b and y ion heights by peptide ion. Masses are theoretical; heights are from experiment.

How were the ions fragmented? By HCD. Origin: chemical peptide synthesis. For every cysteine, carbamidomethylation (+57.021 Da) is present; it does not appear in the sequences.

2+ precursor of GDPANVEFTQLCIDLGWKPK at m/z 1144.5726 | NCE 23
244.166 / 125 (y2), 554.257 / 125 (b6), 728.445 / 125 (y6), 1058.548 / 1000 (y18^2)

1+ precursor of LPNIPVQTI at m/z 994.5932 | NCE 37
132.102 / 70 (y1), 211.144 / 160 (b2), 233.150 / 30 (y2), 325.187 / 1000 (b3), 361.208 / 50 (y3), 438.271 / 120 (b4), 535.324 / 10 (b5), 557.329 / 90 (y5)
670.413 / 10 (y6)

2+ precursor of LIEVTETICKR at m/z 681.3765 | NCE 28
175.119 / 100 (y1), 227.175 / 540 (b2), 303.214 / 40 (y2), 356.218 / 580 (b3), 454.237 / 100 (y7^2), 455.286 / 110 (b4), 463.245 / 130 (y3), 503.771 / 230 (y8^2)
556.334 / 70 (b5), 568.292 / 830 (y9^2), 576.329 / 110 (y4), 624.834 / 250 (y10^2), 677.376 / 320 (y5), 685.377 / 30 (b6), 786.424 / 20 (b7), 806.419 / 340 (y6)
907.467 / 1000 (y7), 1006.535 / 440 (y8), 1135.578 / 810 (y9)

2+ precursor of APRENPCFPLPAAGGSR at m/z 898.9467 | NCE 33
175.119 / 500 (y1), 568.284 / 250 (b5), 615.321 / 750 (y7), 814.902 / 750 (y15^2), 825.458 / 750 (y9), 972.436 / 250 (b8), 1182.572 / 750 (b10), 1229.609 / 1000 (y12)
1343.652 / 250 (y13), 1472.695 / 250 (y14)

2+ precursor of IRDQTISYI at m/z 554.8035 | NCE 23
132.102 / 360 (y1), 295.165 / 600 (y2), 364.208 / 50 (b6^2), 382.197 / 210 (y3), 407.725 / 160 (b7^2), 489.256 / 130 (b8^2), 513.278 / 40 (b4), 596.329 / 30 (y5)
614.326 / 140 (b5), 727.410 / 810 (b6), 814.442 / 1000 (b7), 977.505 / 760 (b8)

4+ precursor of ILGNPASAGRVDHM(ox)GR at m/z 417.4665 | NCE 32
175.119 / 51 (y1), 227.175 / 235 (b2), 232.140 / 51 (y2), 258.621 / 20 (y4^2), 284.197 / 41 (b3), 367.845 / 20 (y10^3), 379.176 / 31 (y3), 398.240 / 224 (b4)
423.875 / 490 (y12^3), 472.230 / 133 (y8^2), 495.293 / 20 (b5), 507.749 / 173 (y9^2), 516.235 / 255 (y4), 551.265 / 1000 (y10^2), 586.783 / 714 (y11^2), 631.262 / 10 (y5)
635.309 / 714 (y12^2), 692.331 / 31 (y13^2), 720.842 / 112 (y14^2), 730.330 / 10 (y6)

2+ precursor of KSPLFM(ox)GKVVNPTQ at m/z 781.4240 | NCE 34
147.076 / 470 (y1), 216.134 / 150 (b2), 248.124 / 400 (y2), 313.187 / 40 (b3), 345.177 / 1000 (y3), 426.271 / 60 (b4), 453.249 / 10 (b8^2), 459.220 / 170 (y4)
502.784 / 40 (b9^2), 552.318 / 80 (b10^2), 558.288 / 10 (y5), 573.340 / 60 (b5), 609.339 / 40 (b11^2), 657.866 / 40 (b12^2), 673.860 / 70 (y12^2), 708.389 / 60 (b13^2)
720.375 / 40 (b6), 777.396 / 40 (b7), 785.452 / 20 (y7), 842.473 / 70 (y8), 905.491 / 70 (b8), 989.508 / 40 (y9), 1004.560 / 60 (b9), 1103.628 / 90 (b10)
1217.671 / 150 (b11), 1249.661 / 10 (y11), 1346.714 / 20 (y12)